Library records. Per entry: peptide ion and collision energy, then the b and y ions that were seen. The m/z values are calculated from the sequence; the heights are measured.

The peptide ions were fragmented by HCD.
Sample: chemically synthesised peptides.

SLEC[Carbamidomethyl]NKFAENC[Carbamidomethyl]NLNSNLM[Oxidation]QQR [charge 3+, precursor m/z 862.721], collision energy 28
175.119(29%) <y1>; 201.123(46%) <b2>; 303.178(27%) <y2>; 330.166(18%) <b3>; 346.181(3%) <y5^2+>;
431.236(41%) <y3>; 446.719(5%) <y7^2+>; 490.197(5%) <b4>; 503.740(4%) <y8^2+>; 540.245(4%) <b9^2+>;
560.282(4%) <y9^2+>; 578.271(46%) <y4>; 597.266(9%) <b10^2+>; 604.240(9%) <b5>; 677.282(15%) <b11^2+>;
691.356(26%) <y5>; 697.319(3%) <y11^2+>; 732.334(15%) <b6>; 734.303(6%) <b12^2+>; 790.845(25%) <b13^2+>;
805.398(33%) <y6>; 879.403(26%) <b7>; 892.431(62%) <y7>; 950.440(29%) <b8>; 991.962(3%) <y16^2+>;
1006.473(100%) <y8>; 1048.984(3%) <y17^2+>; 1079.483(28%) <b9>; 1119.557(22%) <y9>; 1193.520(22%) <y19^2+>;
1193.526(22%) <b10>; 1233.600(16%) <y10>; 1353.556(5%) <b11>; 1393.631(5%) <y11>; 1467.599(8%) <b12>;
1580.683(3%) <b13>

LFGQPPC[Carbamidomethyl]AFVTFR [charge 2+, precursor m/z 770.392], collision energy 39
175.119(25%) <y1>; 261.160(47%) <b2>; 318.181(12%) <b3>; 322.187(6%) <y2>; 423.235(11%) <y3>;
450.723(1%) <y7^2+>; 499.250(28%) <y8^2+>; 522.303(12%) <y4>; 547.776(28%) <y9^2+>; 669.372(20%) <y5>;
740.409(29%) <y6>; 900.440(36%) <y7>; 997.492(56%) <y8>; 1094.545(100%) <y9>; 1222.604(1%) <y10>;
1279.625(12%) <y11>

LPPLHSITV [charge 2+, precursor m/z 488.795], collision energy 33
110.071(25%) <imm. H>; 118.086(28%) <y1>; 211.144(49%) <b2>; 219.134(100%) <y2>; 279.674(4%) <b5^2+>;
308.197(8%) <b3>; 323.190(30%) <b6^2+>; 332.218(3%) <y3>; 421.281(5%) <b4>; 432.253(41%) <y8^2+>;
556.309(32%) <y5>; 558.340(7%) <b5>; 645.372(53%) <b6>; 669.393(6%) <y6>; 758.456(12%) <b7>;
766.446(89%) <y7>; 859.504(6%) <b8>; 863.499(53%) <y8>

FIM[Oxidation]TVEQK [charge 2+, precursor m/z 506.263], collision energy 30
147.113(8%) <y1>; 261.160(26%) <b2>; 275.171(15%) <y2>; 376.186(3%) <y6^2+>; 404.214(14%) <y3>;
408.195(11%) <b3>; 432.728(13%) <y7^2+>; 503.282(12%) <y4>; 509.243(2%) <b4>; 604.330(39%) <y5>;
737.354(1%) <b6>; 751.365(100%) <y6>; 864.450(9%) <y7>

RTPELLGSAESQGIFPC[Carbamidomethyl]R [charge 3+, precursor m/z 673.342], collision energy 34
175.119(80%) <y1>; 427.740(8%) <b8^2+>; 432.202(78%) <y3>; 484.251(21%) <b4>; 579.271(85%) <y4>;
597.336(41%) <b5>; 663.836(37%) <b13^2+>; 692.355(25%) <y5>; 710.420(34%) <b6>; 749.376(100%) <y6>;
767.441(32%) <b7>; 854.473(26%) <b8>; 877.435(24%) <y7>; 925.510(35%) <b9>; 964.467(38%) <y8>;
1054.553(34%) <b10>; 1093.510(16%) <y9>; 1326.665(17%) <b13>

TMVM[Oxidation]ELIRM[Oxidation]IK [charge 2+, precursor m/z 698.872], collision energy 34
147.113(45%) <y1>; 233.095(100%) <b2>; 332.164(44%) <b3>; 495.759(16%) <b8^2+>; 563.333(16%) <y4>;
582.828(26%) <y9^2+>; 676.417(15%) <y5>; 789.502(18%) <y6>; 918.544(37%) <y7>; 1065.579(26%) <y8>

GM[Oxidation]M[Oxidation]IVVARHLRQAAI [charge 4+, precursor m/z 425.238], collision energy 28
132.102(49%) <y1>; 203.139(7%) <y2>; 205.064(30%) <b2>; 352.100(26%) <b3>; 378.900(1%) <y10^3+>;
411.923(2%) <y11^3+>; 465.184(24%) <b4>; 475.592(6%) <b12^3+>; 482.794(1%) <y8^2+>; 498.629(7%) <y13^3+>;
499.271(52%) <b13^3+>; 518.312(36%) <y9^2+>; 522.950(50%) <b14^3+>; 547.641(2%) <y14^3+>; 558.336(2%) <y5>;
564.252(5%) <b5>; 567.846(100%) <y10^2+>; 617.381(29%) <y11^2+>; 671.420(1%) <y6>; 673.923(3%) <y12^2+>;
748.403(8%) <b13^2+>; 808.479(1%) <y7>

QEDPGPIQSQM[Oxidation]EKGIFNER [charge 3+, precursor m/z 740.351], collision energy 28
175.119(6%) <y1>; 258.108(18%) <b2>; 283.140(1%) <y4^2+>; 373.135(18%) <b3>; 418.204(2%) <y3>;
432.240(3%) <y7^2+>; 470.188(1%) <b4>; 496.762(1%) <y8^2+>; 527.210(3%) <b5>; 565.273(24%) <y4>;
570.279(5%) <y9^2+>; 634.309(5%) <y10^2+>; 677.825(28%) <y11^2+>; 737.346(3%) <b7>; 741.854(32%) <y12^2+>;
798.396(8%) <y13^2+>; 846.922(40%) <y14^2+>; 863.473(4%) <y7>; 875.433(29%) <y15^2+>; 923.959(100%) <y16^2+>;
981.473(22%) <y17^2+>; 992.516(3%) <y8>; 1045.994(2%) <y18^2+>; 1139.551(1%) <y9>; 1354.642(2%) <y11>

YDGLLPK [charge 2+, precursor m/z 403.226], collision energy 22
147.113(8%) <y1>; 244.166(58%) <y2>; 279.098(50%) <b2>; 336.119(7%) <b3>; 357.250(17%) <y3>;
449.203(6%) <b4>; 470.334(4%) <y4>; 527.355(100%) <y5>; 562.287(4%) <b5>; 642.382(95%) <y6>

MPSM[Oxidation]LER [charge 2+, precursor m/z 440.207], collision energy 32
175.119(23%) <y1>; 229.101(3%) <b2>; 282.644(1%) <y4^2+>; 304.162(5%) <y2>; 316.133(4%) <b3>;
326.160(3%) <y5^2+>; 374.687(100%) <y6^2+>; 417.246(16%) <y3>; 564.281(15%) <y4>; 651.313(62%) <y5>;
748.366(55%) <y6>

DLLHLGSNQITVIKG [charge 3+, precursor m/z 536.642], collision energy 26
204.134(25%) <y2>; 229.118(13%) <b2>; 259.171(6%) <y5^2+>; 315.713(3%) <y6^2+>; 317.218(20%) <y3>;
342.202(2%) <b3>; 379.742(1%) <y7^2+>; 416.287(14%) <y4>; 425.725(13%) <b8^2+>; 436.764(1%) <y8^2+>;
479.261(5%) <b4>; 489.754(41%) <b9^2+>; 508.790(2%) <y10^2+>; 517.334(100%) <y5>; 546.296(4%) <b10^2+>;
592.345(4%) <b5>; 596.820(6%) <b11^2+>; 630.419(27%) <y6>; 633.862(2%) <y12^2+>; 649.367(3%) <b6>;
690.404(9%) <y13^2+>; 736.399(6%) <b7>; 758.477(2%) <y7>; 850.442(8%) <b8>; 978.500(35%) <b9>;
1091.584(2%) <b10>

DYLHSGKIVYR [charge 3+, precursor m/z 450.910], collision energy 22
175.119(4%) <y1>; 219.129(1%) <y3^2+>; 275.671(11%) <y4^2+>; 279.098(21%) <b2>; 338.182(13%) <y2>;
339.719(1%) <y5^2+>; 368.229(3%) <y6^2+>; 392.182(3%) <b3>; 401.198(7%) <b7^2+>; 411.745(13%) <y7^2+>;
437.251(31%) <y3>; 457.740(11%) <b8^2+>; 480.275(52%) <y8^2+>; 507.274(3%) <b9^2+>; 529.241(4%) <b4>;
536.817(100%) <y9^2+>; 550.335(13%) <y4>; 616.273(2%) <b5>; 618.348(4%) <y10^2+>; 673.294(2%) <b6>;
735.451(2%) <y6>; 801.389(11%) <b7>; 822.483(6%) <y7>

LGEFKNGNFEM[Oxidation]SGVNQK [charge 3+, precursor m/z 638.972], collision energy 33
147.113(27%) <y1>; 171.113(59%) <b2>; 195.111(4%) <y3^2+>; 275.171(23%) <y2>; 288.163(3%) <b5^2+>;
300.155(39%) <b3>; 316.672(2%) <y6^2+>; 389.214(83%) <y3>; 430.717(5%) <b8^2+>; 447.224(11%) <b4>;
488.283(17%) <y4>; 504.251(8%) <b9^2+>; 545.304(57%) <y5>; 575.319(8%) <b5>; 632.336(100%) <y6>;
689.362(12%) <b6>; 734.846(10%) <y13^2+>; 746.383(8%) <b7>; 779.372(60%) <y7>; 808.380(10%) <y14^2+>;
860.426(47%) <b8>; 884.902(3%) <b16^2+>; 901.412(13%) <y16^2+>; 908.414(22%) <y8>; 1007.495(14%) <b9>;
1055.483(8%) <y9>; 1136.537(7%) <b10>; 1226.547(6%) <y11>; 1340.590(8%) <y12>